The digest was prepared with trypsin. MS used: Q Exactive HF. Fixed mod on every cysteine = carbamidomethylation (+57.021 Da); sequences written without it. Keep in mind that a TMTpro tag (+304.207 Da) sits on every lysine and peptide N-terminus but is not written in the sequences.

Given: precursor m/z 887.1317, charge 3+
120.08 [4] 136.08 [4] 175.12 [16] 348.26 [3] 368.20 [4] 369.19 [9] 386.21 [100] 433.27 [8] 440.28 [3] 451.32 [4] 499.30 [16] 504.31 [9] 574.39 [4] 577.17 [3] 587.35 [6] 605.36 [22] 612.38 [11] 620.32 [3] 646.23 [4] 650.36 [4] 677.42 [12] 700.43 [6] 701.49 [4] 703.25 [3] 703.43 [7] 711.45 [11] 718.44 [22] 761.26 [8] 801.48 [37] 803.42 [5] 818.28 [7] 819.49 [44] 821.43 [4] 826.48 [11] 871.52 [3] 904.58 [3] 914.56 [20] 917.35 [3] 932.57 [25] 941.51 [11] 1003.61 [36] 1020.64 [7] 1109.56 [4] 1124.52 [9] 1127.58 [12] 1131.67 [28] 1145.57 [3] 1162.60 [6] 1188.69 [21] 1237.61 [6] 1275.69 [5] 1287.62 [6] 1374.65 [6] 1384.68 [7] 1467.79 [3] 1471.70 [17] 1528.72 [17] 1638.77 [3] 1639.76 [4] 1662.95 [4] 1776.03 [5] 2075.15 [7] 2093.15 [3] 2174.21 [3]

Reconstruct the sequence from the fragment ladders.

Precursor m/z 887.1317 at 3+ works out to 2658.373 Da neutral mass.

y-ion series, C-terminus onward, starting at 19.018 (water plus a proton):
y1 175.12: +156.10 = R
y3 386.21: +211.09 = a gap, perhaps N + P
y4 499.30: +113.09 = L/I
y5 612.38: +113.08 = L/I
y6 711.45: +99.07 = V
y7 826.48: +115.03 = D
y8 941.51: +115.03 = D
y9 1127.58: +186.07 = W
y10 1287.62: +160.04 = C(+57.02)
y11 1374.65: +87.03 = S
y12 1471.70: +97.05 = P
y13 1528.72: +57.02 = G
Subtracting the last y ion from MH+: 1130.66 = a gap (residues unknown)

b series from the N-terminal end, starting value H+ (1.007):
b1 433.27: +432.26 = Q with the terminal +304.21
b2 504.31: +71.04 = A
b3 605.36: +101.05 = T
b4 718.44: +113.08 = L/I
b5 819.49: +101.05 = T
b6 932.57: +113.08 = L/I
b7 1003.61: +71.04 = A
b8 1131.67: +128.06 = Q
b9 1188.69: +57.02 = G

That gives QATLTLAQGPSCWDDVLL<gap 211.09>R; these steps do not settle the rest. Read L as L or I.

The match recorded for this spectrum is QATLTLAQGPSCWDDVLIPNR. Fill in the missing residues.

- PN: calculated 211.096, observed 211.09
The whole peptide comes to 2658.376 Da, against 2658.373 measured.

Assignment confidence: confident, 99%
Annotated peaks: 175.12 is y1 | 368.20 is y3-H2O | 369.19 is y3-NH3 | 386.21 is y3 | 433.27 is b1 | 499.30 is y4 | 504.31 is b2 | 577.17 is internal CWDD | 587.35 is b3-H2O | 605.36 is b3 | 612.38 is y5 | 646.23 is internal PSCWD | 700.43 is b4-H2O | 711.45 is y6 | 718.44 is b4 | 761.26 is internal PSCWDD | 801.48 is b5-H2O | 819.49 is b5 | 826.48 is y7 | 904.58 is a6 | 914.56 is b6-H2O | 932.57 is b6 | 941.51 is y8 | 1003.61 is b7 | 1127.58 is y9 | 1131.67 is b8 | 1188.69 is b9 | 1287.62 is y10 | 1374.65 is y11 | 1471.70 is y12 | 1528.72 is y13 | 1638.77 is y14-H2O | 1639.76 is y14-NH3